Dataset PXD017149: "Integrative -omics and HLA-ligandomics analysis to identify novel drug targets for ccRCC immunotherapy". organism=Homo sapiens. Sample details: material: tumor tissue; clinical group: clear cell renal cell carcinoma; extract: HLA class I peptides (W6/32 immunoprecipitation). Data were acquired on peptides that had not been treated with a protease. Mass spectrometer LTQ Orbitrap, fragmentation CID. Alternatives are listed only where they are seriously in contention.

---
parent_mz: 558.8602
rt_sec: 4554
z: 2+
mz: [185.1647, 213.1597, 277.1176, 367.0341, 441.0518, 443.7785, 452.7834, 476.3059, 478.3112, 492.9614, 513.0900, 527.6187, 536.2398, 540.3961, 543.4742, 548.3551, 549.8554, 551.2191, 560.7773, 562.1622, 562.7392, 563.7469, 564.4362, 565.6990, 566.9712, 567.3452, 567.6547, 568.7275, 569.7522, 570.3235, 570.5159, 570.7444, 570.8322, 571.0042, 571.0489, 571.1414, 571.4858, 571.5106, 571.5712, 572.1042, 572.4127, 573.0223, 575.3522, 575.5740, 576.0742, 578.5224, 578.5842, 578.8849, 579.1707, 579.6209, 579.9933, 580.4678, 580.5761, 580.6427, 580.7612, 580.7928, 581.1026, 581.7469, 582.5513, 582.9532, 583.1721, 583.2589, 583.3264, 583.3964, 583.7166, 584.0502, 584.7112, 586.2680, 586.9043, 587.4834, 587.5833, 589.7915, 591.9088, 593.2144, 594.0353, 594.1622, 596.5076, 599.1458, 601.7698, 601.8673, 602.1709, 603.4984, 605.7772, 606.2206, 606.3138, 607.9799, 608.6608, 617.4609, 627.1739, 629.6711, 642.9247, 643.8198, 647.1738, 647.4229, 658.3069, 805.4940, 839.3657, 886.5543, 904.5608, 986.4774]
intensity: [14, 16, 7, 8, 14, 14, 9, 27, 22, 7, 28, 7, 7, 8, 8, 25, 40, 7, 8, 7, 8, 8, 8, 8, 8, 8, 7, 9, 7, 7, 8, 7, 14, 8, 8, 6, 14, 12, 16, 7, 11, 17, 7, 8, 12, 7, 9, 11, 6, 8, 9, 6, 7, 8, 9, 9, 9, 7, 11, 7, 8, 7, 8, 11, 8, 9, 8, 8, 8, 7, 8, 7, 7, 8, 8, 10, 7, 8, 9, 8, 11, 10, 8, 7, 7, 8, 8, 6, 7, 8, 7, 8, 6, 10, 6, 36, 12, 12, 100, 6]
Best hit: IVVGTVFIIR, probability 0.90
Elemental formula: C54H93N13O12
Theoretical neutral mass: 1115.7067 Da
Mass error: -0.7 ppm
Explained intensity: 25%
Bond coverage: 4 of 9
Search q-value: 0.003
Protein match: HLA class II histocompatibility antigen, DQ alpha 1 chain (HLA-DQA1, P01909)
Protein's organism: Homo sapiens
Identified fragments: 548.3551 [y(4)] | 647.4229 [y(5)] | 805.4940 [y(7)] | 904.5608 [y(8)] | 452.7834 [y(8) 2+] | 213.1597 [b(2)] | 886.5543 [y(8)-H2O] | 443.7785 [y(8)-H2O 2+] | 185.1647 [a(2)] | 549.8554 [parent-H2O 2+]